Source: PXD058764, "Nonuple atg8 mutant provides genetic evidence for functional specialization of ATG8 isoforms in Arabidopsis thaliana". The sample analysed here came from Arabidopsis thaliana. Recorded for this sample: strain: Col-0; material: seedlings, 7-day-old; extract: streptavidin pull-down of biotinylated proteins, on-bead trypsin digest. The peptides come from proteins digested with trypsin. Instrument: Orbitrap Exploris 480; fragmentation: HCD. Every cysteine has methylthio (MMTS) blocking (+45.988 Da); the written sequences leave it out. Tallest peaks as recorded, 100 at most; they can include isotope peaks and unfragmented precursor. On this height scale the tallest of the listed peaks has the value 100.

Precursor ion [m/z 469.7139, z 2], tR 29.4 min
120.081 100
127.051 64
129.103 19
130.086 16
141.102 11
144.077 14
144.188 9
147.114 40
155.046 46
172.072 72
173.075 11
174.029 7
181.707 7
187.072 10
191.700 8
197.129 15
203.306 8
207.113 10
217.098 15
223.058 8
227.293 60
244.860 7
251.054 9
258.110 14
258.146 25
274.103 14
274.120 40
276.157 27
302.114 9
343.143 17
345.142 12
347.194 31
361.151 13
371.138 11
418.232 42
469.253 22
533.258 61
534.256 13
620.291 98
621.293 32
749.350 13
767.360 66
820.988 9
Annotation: 147.114 -> y1 | 276.157 -> y2 | 347.194 -> y3 | 418.232 -> y4 | 533.258 -> y5 | 620.291 -> y6 | 767.360 -> y7 | 172.072 -> b2 | 129.103 -> y1-18 | 130.086 -> y1-17 | 258.146 -> y2-18 | 749.350 -> y7-18 | 155.046 -> b2-17 | 302.114 -> b3-17 | 144.077 -> a2 | 187.072 -> internal-DA | 258.110 -> internal-DAA | 274.103 -> internal-SDA | 345.142 -> internal-SDAA | 120.081 -> imm(F) | 173.075 -> b2 iso1 | 621.293 -> y6 iso1
Peptide call: GNFSDAAEK
Confidence: firm, 99%
Modified residues: none; Error: -0.9 ppm; Observed mass: 937.413 Da; Residues the ladder does not order: G1-N2